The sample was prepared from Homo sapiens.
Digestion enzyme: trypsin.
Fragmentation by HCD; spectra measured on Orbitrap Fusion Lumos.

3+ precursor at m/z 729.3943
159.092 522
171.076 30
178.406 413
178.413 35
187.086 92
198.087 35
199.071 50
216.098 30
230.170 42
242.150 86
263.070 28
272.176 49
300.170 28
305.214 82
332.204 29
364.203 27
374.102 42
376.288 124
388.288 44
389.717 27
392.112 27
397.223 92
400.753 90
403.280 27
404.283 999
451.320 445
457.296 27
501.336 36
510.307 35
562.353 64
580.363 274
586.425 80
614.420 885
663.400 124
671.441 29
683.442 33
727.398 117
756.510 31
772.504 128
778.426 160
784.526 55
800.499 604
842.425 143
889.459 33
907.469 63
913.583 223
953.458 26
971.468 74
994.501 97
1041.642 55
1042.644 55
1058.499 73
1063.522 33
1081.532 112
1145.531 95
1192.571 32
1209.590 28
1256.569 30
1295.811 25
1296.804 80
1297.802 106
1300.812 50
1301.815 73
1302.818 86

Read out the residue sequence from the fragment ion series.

Precursor at m/z 729.3943 and 3+, hence neutral mass 2185.161 Da.

Here is the y series, read from the C-terminus and starting from water plus a proton (19.018):
y1 451.320: +432.302 = K(+304.21)
y2 580.363: +129.043 = E
y3 727.398: +147.035 = M(+15.99)
y4 842.425: +115.027 = D
y5 971.468: +129.043 = E
y6 1058.499: +87.031 = S
y7 1145.531: +87.032 = S
What remains between the final y ion and the whole peptide (MH+)? 1040.64 = a stretch of undetermined residues

The b ions, taken from the N-terminus, build up from a proton (1.007):
b1 404.283: +403.276 = V with the terminal +304.21
b2 501.336: +97.053 = P
b3 614.420: +113.084 = L/I
b4 800.499: +186.079 = W
b5 913.583: +113.084 = L/I
b6 1041.642: +128.059 = Q

The match is the peptide [TMTpro]-VPLWLQSSEDM[Oxidation]EK[TMTpro]. Its calculated mass is 2185.159 Da. Telling L from I takes more than these masses.

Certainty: 99%
Ions assigned: imm(W) 159.092 | QS-H2O internal 198.087 | QS internal 216.098 | LQ internal 242.150 | DM[Oxidation] internal 263.070 | LW-CO internal 272.176 | LW internal 300.170 | whole tag 305.214 | y3-CH4SO++ 332.204 | y3++ 364.203 | EDM[Oxidation]-H2O internal 374.102 | a1 376.288 | EDM[Oxidation] internal 392.112 | PLW internal 397.223 | b1 404.283 | y1 451.320 | b2 501.336 | PLWL internal 510.307 | y2-H2O 562.353 | y2 580.363 | a3 586.425 | b3 614.420 | y3-CH4SO 663.400 | y3 727.398 | a4 772.504 | y4-CH4SO 778.426 | b4 800.499 | y4 842.425 | y5-CH4SO 907.469 | b5 913.583 | y5-H2O 953.458 | y5 971.468 | y6-CH4SO 994.501 | b6 1041.642 | b6 isotope 1042.644 | y6 1058.499 | y7-CH4SO 1081.532 | y7 1145.531 | y8-CH4SO 1209.590 | y8-NH3 1256.569